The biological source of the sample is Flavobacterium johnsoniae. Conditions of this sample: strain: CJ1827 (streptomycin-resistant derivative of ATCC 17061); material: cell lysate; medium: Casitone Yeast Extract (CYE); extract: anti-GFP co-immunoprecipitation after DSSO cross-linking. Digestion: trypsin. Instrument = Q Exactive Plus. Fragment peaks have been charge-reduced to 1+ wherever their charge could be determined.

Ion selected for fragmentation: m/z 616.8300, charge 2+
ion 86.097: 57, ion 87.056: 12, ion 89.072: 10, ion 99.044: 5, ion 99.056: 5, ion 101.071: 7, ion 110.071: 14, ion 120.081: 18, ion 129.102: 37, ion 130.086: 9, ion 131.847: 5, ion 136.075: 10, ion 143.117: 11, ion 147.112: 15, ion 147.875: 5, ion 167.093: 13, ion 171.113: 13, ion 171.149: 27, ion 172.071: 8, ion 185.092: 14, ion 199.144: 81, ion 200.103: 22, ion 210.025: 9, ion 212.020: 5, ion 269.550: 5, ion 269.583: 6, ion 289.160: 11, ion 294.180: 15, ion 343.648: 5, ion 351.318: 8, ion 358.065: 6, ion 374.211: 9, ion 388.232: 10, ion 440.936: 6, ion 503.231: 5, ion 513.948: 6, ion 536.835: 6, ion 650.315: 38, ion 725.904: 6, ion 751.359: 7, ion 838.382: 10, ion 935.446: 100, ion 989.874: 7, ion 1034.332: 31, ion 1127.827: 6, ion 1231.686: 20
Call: VVVPSTPYD(+57.02)AK (confidence 0.70)
Observed mass: 1231.645 Da
Peak labels: 935.446 y8, 199.144 b2, 650.315 y5, 129.102 y1-H2O, 171.149 a2, 147.112 y1, 185.092 int PS, 136.075 Y immonium, 130.086 y1-NH3, 751.359 y6